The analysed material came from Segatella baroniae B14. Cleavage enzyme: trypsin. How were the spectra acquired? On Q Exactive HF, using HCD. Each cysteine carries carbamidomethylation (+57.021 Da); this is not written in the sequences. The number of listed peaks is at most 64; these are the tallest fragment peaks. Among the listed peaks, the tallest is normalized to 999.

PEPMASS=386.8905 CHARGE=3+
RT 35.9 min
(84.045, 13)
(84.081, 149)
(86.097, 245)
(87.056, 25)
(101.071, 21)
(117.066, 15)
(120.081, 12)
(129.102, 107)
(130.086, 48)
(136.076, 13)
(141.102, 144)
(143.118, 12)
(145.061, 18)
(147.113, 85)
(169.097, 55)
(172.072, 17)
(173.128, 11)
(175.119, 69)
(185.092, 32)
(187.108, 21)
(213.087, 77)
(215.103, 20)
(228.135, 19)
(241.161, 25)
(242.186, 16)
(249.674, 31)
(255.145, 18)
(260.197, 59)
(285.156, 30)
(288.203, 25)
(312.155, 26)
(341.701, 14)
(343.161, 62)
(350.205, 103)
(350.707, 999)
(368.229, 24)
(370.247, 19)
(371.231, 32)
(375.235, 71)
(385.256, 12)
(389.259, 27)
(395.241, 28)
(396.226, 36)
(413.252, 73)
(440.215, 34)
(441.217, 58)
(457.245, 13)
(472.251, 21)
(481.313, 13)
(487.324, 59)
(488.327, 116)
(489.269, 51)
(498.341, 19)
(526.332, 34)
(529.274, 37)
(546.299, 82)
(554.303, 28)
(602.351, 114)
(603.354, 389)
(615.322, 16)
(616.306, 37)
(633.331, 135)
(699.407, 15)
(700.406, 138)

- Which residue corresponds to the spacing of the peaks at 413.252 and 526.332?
  The gap amounts to 113.080; the matching residue is leucine or isoleucine (L/I) at residue mass 113.084.

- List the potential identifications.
  KLNGISGNSIR - 99%

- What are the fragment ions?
  175.119 [y1]; 288.203 [y2]; 375.235 [y3]; 546.299 [y5]; 633.331 [y6]; 242.186 [b2]; 413.252 [b4]; 526.332 [b5]; 472.251 [y4-NH3]; 529.274 [y5-NH3]; 615.322 [y6-H2O]; 616.306 [y6-NH3]; 395.241 [b4-H2O]; 396.226 [b4-NH3]; 385.256 [a4]; 498.341 [a5]; 285.156 [int(LNG)]; 84.081 [Imm-K-NH3]; 86.097 [Imm-L/I]; 87.056 [Imm-N]

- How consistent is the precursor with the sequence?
  Referenced to the computed m/z of 386.8912, the error is -1.7 ppm.

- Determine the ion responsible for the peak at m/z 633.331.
  The m/z 633.331 peak is y6, meaning the last 6 residues (SGNSIR), charge 1+.

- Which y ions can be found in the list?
  y1, y2, y3, y5 and y6.